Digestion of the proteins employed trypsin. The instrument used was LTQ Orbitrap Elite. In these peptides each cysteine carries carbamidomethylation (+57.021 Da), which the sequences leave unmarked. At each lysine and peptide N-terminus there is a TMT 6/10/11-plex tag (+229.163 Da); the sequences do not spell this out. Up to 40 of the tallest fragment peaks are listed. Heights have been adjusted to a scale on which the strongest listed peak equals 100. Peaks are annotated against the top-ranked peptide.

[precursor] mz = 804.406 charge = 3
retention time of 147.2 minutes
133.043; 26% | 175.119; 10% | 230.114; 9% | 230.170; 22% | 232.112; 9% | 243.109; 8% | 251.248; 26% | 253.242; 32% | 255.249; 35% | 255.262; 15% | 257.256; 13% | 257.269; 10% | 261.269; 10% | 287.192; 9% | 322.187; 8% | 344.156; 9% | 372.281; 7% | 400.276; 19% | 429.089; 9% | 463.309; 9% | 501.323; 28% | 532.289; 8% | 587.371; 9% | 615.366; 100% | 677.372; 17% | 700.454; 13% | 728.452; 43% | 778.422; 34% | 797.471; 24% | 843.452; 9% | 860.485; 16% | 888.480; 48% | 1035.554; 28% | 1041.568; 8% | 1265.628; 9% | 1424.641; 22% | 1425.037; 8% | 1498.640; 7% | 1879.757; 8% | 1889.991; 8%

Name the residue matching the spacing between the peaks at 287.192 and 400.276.
gap=113.084; residue=leucine or isoleucine (L/I); residue mass=113.084

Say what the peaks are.
175.119: y1+ +R; 322.187: y2+ +F; 677.372: y6+; 778.422: y7+ +T; 1035.554: y10+ +GSL; 287.192: b1+ +G; 400.276: b2+ +I; 501.323: b3+ +T; 615.366: b4+ +N; 728.452: b5+ +L; 888.480: b6+ +C; 532.289: y4-NH3+; 372.281: a2+; 587.371: a4+; 700.454: a5+; 860.485: a6+; 230.114: int TGA; 243.109: int GAN; 344.156: int TGAN; 133.043: immonium C(cam); 230.170: tag ion

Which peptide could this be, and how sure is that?
GITNLCVCGGDGSLTGANIFR, secure

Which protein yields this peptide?
ATP-dependent 6-phosphofructokinase (A0A3Q2GNP6), residues 109 to 129.